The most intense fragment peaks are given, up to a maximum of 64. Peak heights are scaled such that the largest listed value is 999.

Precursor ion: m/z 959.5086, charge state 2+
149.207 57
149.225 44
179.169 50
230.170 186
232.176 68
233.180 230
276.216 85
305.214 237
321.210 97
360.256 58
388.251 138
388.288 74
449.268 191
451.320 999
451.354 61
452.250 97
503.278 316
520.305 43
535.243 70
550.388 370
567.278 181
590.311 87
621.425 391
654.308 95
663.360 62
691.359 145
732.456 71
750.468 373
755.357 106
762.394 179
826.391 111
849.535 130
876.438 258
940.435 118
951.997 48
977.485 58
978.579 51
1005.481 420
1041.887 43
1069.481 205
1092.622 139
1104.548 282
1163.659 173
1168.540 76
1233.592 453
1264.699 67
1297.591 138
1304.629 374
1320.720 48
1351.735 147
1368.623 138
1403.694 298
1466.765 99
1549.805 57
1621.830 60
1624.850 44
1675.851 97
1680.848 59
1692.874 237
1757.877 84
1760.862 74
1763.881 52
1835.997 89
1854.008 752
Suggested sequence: (tmtpro)-M(ox)DSTANEVEAVK(tmtpro)
Probability: 0.99
Modifications: a TMTpro tag on the N-terminus, oxidation on M1 and a TMTpro tag on K12; Precursor mass error: +0.8 ppm; Backbone bonds with an ion: 11 of 11; Species: Mus musculus; Residues the ladder does not order: none
Peak identities: {"tag ion": 305.214, "y1+": 451.320, "b1+": 452.250, "b2-CH4SO+": 503.278, "y2+": 550.388, "b2+": 567.278, "b3-CH4SO+": 590.311, "y3+": 621.425, "b3+": 654.308, "b4-CH4SO+": 691.359, "y4-H2O+": 732.456, "y4+": 750.468, "b4+": 755.357, "b5-CH4SO+": 762.394, "b5+": 826.391, "y5+": 849.535, "b6-CH4SO+": 876.438, "b6+": 940.435, "y6+": 978.579, "b7-CH4SO+": 1005.481, "b7+": 1069.481, "y7+": 1092.622, "b8-CH4SO+": 1104.548, "y8+": 1163.659, "b8+": 1168.540, "b9-CH4SO+": 1233.592, "y9+": 1264.699, "b9+": 1297.591, "b10-CH4SO+": 1304.629, "y10+": 1351.735, "b10+": 1368.623, "b11-CH4SO+": 1403.694, "y11+": 1466.765}

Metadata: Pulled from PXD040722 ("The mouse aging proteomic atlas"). Species: Mus musculus. Conditions of this sample: strain: C57BL/6J; genotype: wild type; mixed in run: ages 6, 15, 24 and 30 months. For digestion, trypsin was used. Note that the instrument was Orbitrap Fusion Lumos.